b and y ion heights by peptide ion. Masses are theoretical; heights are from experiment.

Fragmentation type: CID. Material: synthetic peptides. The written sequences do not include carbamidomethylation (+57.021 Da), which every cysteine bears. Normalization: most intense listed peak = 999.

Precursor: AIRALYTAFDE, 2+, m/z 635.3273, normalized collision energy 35
263.087 519 y2
341.230 80 b3
410.156 340 y3
412.267 80 b4
430.753 80 b8²⁺
481.193 220 y4
504.287 579 b9²⁺
525.351 539 b5
543.267 40 y9²⁺
561.801 939 b10²⁺
582.241 420 y5
599.809 200 y10²⁺
688.414 679 b6
745.304 320 y6
789.462 420 b7
858.388 60 y7
860.499 719 b8
929.425 200 y8
1007.567 999 b9
1085.526 20 y9
1122.594 240 b10

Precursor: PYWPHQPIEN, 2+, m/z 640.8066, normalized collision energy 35
261.123 220 b2
262.103 80 y2
341.161 30 b5²⁺
369.182 30 y6²⁺
375.187 20 y3
405.190 20 b6²⁺
417.709 20 y7²⁺
447.203 290 b3
453.716 20 b7²⁺
472.240 539 y4
510.749 300 y8²⁺
544.255 30 b4
574.780 999 b9²⁺
592.280 160 y9²⁺
600.299 230 y5
681.314 130 b5
737.358 80 y6
809.373 689 b6
834.410 490 y7
906.426 40 b7
1019.510 290 b8
1020.490 519 y8
1148.552 60 b9
1183.553 40 y9

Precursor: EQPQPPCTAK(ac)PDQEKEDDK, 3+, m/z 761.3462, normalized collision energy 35
258.108 36 b2
483.220 12 b4
552.246 84 y9²⁺
637.299 36 y10²⁺
672.818 24 y11²⁺
723.341 24 y12²⁺
851.883 24 y14²⁺
891.405 12 y7
900.409 999 y15²⁺
964.439 12 y16²⁺
1012.965 819 y17²⁺

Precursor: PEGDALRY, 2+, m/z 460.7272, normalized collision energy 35
182.081 40 y1
227.103 290 b2
284.124 50 b3
338.182 60 y2
370.190 200 b7²⁺
399.151 160 b4
451.266 280 y3
470.188 10 b5
522.303 270 y4
583.272 10 b6
637.330 50 y5
694.352 999 y6
739.373 20 b7
823.394 290 y7

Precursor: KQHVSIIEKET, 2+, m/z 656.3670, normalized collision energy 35
249.108 40 y2
257.161 50 b2
377.203 130 y3
394.220 70 b3
403.748 20 b7²⁺
459.761 40 y8²⁺
468.269 60 b8²⁺
493.288 180 b4
506.246 110 y4
528.290 90 y9²⁺
532.317 130 b9²⁺
580.320 120 b5
592.320 110 y10²⁺
596.838 999 b10²⁺
619.330 120 y5
693.404 140 b6
732.414 50 y6
806.488 270 b7
819.446 200 y7
918.514 200 y8
935.531 390 b8
1055.573 210 y9
1063.626 150 b9
1183.632 60 y10

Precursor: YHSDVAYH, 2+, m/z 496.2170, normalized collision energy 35
156.077 120 y1
301.130 989 b2
302.640 130 y5²⁺
319.140 70 y2
388.162 80 b3
390.177 20 y3
414.685 330 y7²⁺
418.682 20 b7²⁺
489.246 130 y4
602.257 30 b5
604.273 90 y5
673.294 100 b6
691.305 999 y6
836.357 210 b7

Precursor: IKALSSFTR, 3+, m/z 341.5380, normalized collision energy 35
157.115 77 b3²⁺
175.119 154 y1
212.121 461 y3²⁺
242.186 77 b2
255.637 615 y4²⁺
257.173 230 b5²⁺
276.167 999 y2
299.153 230 y5²⁺
300.689 230 b6²⁺
313.223 230 b3
374.224 154 b7²⁺
391.214 77 y7²⁺
423.235 999 y3
424.747 230 b8²⁺
426.307 154 b4
455.261 692 y8²⁺
510.267 384 y4
513.340 307 b5
597.299 77 y5
600.372 230 b6

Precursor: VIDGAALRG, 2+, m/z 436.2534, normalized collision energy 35
213.160 260 b2
232.140 30 y2
328.187 80 b3
330.177 20 y7²⁺
345.224 270 y3
385.208 280 b4
386.719 40 y8²⁺
398.737 569 b8²⁺
416.262 140 y4
456.245 50 b5
487.299 40 y5
527.282 40 b6
544.320 110 y6
640.366 20 b7
659.347 999 y7
772.431 30 y8

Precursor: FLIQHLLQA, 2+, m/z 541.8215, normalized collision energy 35
218.114 130 y2
261.160 80 b2
331.198 30 y3
355.203 10 y6²⁺
374.244 20 b3
411.745 40 y7²⁺
433.268 70 b7²⁺
444.282 20 y4
468.287 20 y8²⁺
497.298 999 b8²⁺
502.302 20 b4
581.341 50 y5
639.361 20 b5
709.399 40 y6
752.445 70 b6
822.483 130 y7
865.529 470 b7
935.567 20 y8

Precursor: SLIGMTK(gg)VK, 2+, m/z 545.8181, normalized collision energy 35
201.123 170 b2
246.181 50 y2
314.207 100 b3
360.707 10 y5²⁺
371.229 60 b4
389.218 20 y6²⁺
423.231 10 b7²⁺
445.760 999 y7²⁺
488.319 250 y3
502.269 80 b5
589.367 260 y4
603.317 30 b6
720.407 150 y5
777.429 779 y6
845.455 60 b7
890.513 290 y7
944.523 100 b8